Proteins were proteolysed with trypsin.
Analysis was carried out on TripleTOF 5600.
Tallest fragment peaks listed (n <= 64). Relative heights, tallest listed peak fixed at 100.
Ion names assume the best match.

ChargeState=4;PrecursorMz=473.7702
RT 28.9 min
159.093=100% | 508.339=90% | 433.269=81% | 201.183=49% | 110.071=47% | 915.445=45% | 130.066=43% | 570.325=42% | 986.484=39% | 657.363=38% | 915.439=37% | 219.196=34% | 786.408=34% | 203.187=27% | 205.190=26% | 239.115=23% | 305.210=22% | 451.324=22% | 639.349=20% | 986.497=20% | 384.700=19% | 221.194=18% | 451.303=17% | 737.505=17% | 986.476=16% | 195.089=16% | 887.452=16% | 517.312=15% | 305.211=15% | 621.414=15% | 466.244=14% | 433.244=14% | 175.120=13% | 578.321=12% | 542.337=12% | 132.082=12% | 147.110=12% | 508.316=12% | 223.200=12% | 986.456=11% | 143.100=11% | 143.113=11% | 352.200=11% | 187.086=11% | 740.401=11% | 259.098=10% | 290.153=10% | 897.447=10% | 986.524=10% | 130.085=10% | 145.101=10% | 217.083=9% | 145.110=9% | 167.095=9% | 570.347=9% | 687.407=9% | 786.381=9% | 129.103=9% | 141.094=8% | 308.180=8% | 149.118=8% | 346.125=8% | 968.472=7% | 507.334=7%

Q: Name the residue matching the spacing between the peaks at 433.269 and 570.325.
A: Observed 137.056, residue mass 137.059, matched to histidine (H).

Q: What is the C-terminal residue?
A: It is lysine (K).

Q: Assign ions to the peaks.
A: y1 +K(+304.21) = 451.324; y2 +G = 508.339; y3 +I = 621.414; b1 +(+304.21)-Q = 433.269; b2 +H = 570.325; b3 +S = 657.363; b4 +E = 786.408; b5 +E = 915.445; b6 +A = 986.484; b3-H2O = 639.349; b4-H2O^2+ = 384.700; b5-H2O = 897.447; b6-H2O = 968.472; a2 = 542.337; a5 = 887.452; int SE = 217.083; int SEE = 346.125; H immonium = 110.071; W immonium = 159.093; cleaved tag = 305.211

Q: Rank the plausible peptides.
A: (+304.21)-QHSEEAWVIGK(+304.21)
Match probability: 0.90

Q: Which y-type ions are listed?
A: y1, y2 and y3.

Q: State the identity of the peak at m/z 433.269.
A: It is b1 at m/z 433.269: the first residue (Q), charge 1+.

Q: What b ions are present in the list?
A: b1, b2, b3, b4, b5 and b6.

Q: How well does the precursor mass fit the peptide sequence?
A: Referenced to the computed m/z of 473.7676, the error is +5.5 ppm.